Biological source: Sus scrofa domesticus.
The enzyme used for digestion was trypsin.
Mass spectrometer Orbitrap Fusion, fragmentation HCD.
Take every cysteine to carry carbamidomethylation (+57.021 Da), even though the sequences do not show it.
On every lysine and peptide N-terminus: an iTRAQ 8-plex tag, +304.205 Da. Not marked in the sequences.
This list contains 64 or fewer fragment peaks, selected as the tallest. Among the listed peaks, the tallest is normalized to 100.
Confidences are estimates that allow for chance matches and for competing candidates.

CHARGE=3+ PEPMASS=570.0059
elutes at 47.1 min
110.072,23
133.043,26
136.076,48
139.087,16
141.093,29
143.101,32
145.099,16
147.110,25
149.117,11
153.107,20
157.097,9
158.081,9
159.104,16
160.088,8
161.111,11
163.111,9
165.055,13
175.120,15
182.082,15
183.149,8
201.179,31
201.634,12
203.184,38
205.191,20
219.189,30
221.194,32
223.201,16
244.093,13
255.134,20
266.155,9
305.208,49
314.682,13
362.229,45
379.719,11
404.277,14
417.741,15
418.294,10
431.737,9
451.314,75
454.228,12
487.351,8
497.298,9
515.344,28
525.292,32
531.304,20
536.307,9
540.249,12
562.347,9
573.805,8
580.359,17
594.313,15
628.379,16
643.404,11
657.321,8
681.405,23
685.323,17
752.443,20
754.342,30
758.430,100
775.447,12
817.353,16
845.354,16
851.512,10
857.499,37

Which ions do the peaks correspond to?
417.741 (y5-NH3²⁺); 451.314 (y1); 487.351 (a2); 515.344 (b2); 562.347 (y2-H2O); 580.359 (y2); 643.404 (b3); 681.405 (y3); 752.443 (y4); 758.430 (b4); 851.512 (y5); 857.499 (b5)

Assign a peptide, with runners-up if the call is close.
PLQDVVATEK (high)

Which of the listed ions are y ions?
y1, y2, y3, y4 and y5.

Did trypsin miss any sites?
None.

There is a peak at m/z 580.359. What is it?
The signal at m/z 580.359 is annotated y2: the last 2 residues (EK), charge 1+.

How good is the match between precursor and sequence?
That is an error of -4.1 ppm, since the calculated m/z is 570.0082.